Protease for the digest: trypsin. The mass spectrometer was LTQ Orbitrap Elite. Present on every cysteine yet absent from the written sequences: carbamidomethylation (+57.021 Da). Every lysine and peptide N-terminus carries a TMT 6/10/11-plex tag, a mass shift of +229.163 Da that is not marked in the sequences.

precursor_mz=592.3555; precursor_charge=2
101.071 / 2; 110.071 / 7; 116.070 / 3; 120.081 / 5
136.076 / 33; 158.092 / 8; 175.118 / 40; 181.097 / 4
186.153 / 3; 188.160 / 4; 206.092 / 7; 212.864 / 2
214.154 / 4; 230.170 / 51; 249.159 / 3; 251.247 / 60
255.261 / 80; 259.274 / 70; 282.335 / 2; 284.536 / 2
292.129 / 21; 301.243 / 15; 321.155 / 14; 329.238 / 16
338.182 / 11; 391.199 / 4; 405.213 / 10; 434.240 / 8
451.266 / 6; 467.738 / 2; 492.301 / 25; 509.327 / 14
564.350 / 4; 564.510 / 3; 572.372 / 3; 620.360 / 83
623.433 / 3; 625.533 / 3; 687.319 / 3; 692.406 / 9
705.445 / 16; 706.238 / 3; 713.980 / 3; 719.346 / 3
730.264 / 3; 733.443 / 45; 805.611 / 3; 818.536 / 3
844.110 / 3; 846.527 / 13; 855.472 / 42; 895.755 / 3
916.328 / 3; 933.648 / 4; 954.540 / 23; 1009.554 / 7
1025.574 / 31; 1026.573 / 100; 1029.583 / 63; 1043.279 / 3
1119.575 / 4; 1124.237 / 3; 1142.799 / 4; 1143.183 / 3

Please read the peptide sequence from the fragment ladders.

Neutral precursor mass: 1182.696 Da, from m/z 592.3555 at charge 2+.

From the C-terminus, the y series, with water plus one proton (19.018) as its origin:
y1 175.118: +156.100 = R
y2 338.182: +163.064 = Y
y3 451.266: +113.084 = L/I
y4 564.350: +113.084 = L/I
y5 692.406: +128.056 = Q
y6 855.472: +163.066 = Y
Beyond the last y ion, up to the whole peptide (MH+): 328.23 = V with the terminal +229.16

Take a proton (1.007) as the start and read the b series from the N-terminus:
b1 329.238: +328.231 = V with the terminal +229.16
b2 492.301: +163.063 = Y
b3 620.360: +128.059 = Q
b4 733.443: +113.083 = L/I
b5 846.527: +113.084 = L/I
Final b -> MH+ less water: 319.17 = possibly R + Y (order not shown)

So the match is VYQILYR, and its mass works out to 1182.696 Da. The ladders do not distinguish L from I.

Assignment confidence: high, 99%
Labelled peaks:
101.071: Imm-Q
136.076: Imm-Y
158.092: y1-NH3+
175.118: y1+
230.170: tag ion
301.243: a1+
321.155: y2-NH3+
329.238: b1+
338.182: y2+
405.213: int. YQI
434.240: y3-NH3+
451.266: y3+
492.301: b2+
564.350: y4+
620.360: b3+
692.406: y5+
705.445: a4+
733.443: b4+
818.536: a5+
846.527: b5+
855.472: y6+